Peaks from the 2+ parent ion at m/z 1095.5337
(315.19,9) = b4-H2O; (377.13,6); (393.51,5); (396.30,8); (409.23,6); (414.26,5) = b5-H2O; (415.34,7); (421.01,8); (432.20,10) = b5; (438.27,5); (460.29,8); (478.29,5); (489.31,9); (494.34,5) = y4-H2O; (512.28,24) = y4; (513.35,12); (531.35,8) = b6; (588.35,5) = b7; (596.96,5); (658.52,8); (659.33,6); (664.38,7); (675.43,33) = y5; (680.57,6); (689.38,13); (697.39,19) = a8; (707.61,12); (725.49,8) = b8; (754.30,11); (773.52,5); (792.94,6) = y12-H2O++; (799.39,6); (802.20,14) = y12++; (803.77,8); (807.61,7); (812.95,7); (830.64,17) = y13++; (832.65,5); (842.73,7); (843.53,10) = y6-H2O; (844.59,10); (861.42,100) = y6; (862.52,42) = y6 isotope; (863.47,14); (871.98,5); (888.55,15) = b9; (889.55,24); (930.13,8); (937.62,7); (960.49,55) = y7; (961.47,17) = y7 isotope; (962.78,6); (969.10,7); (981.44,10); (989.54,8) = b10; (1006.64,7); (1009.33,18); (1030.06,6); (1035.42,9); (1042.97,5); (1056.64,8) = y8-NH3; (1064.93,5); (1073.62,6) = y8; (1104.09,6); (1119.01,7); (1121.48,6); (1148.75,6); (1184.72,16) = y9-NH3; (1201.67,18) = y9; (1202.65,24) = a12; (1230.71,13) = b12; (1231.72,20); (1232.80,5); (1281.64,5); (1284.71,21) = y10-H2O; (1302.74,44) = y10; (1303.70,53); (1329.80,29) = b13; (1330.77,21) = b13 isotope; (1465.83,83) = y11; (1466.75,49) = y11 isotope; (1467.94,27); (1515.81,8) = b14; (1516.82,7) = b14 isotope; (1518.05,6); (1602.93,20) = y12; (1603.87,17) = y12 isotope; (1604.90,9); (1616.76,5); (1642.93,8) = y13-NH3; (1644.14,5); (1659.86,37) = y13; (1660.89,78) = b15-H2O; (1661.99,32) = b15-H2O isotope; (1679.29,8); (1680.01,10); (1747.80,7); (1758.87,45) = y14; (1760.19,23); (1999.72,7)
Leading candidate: SSSAVVGHYTQLVWYSSYR - very high, 99%
Calculated monoisotopic mass: 2189.0542 Da
Order taken from the database: S1-V5, S16-R19

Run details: The sample derives from Sus scrofa domesticus. Sample details: strain: Pietrain; material: epididymal spermatozoa; health: mature fertile; fraction: gel band 15; extract: SDS extraction, SDS-PAGE in-gel tryptic digest. The digest was prepared with trypsin. The spectra come from LTQ Orbitrap Velos, and fragmentation was by CID. MS2 resolution: low (0.5 m/z tolerance).